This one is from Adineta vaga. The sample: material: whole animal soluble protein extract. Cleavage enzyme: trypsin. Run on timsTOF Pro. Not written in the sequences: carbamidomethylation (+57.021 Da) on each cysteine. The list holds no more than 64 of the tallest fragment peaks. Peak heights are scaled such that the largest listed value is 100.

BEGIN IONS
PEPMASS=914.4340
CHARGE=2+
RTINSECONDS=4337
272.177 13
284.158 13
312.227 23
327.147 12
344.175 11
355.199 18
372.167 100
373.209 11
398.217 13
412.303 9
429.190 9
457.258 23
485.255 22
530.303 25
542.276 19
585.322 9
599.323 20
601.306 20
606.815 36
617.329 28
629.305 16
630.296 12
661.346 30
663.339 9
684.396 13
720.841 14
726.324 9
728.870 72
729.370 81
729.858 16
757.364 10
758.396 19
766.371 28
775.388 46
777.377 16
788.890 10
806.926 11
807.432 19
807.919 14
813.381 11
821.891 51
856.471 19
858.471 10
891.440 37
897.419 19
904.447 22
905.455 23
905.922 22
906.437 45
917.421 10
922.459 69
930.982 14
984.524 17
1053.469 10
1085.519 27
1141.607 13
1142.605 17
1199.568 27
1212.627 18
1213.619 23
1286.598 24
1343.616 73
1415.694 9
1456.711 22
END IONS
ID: GQWIGSNYFNMNQLR
Estimated probability: 0.99
Could also be: none
Modified residues: none; Calculated monoisotopic mass: 1826.8522 Da; Precursor error: +0.7 ppm; Share of listed intensity explained: 44%; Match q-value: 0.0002; Source protein: alpha-L-rhamnosidase (EDS130_LOCUS24843, A0A814VPC3); Cleavage: one end was not made by the enzyme
Assignments: y(4) = 530.303, y(5) +M = 661.346, y(6) +N = 775.388, y(7) +F = 922.459, y(8) +Y = 1085.519, y(9) +N = 1199.568, y(10) +S = 1286.598, y(11) +G = 1343.616, y(12) +I = 1456.711, y(13)(2+) +W = 821.891, b(3) +GQW = 372.167, b(4) +I = 485.255, b(5) +G = 542.276, b(6) +S = 629.305, b(9) +NYF = 1053.469, y(13)-NH3(2+) = 813.381, b(7)-NH3 = 726.324, a(3) = 344.175, a(4) = 457.258, a(6) = 601.306, parent-NH3(2+) = 905.922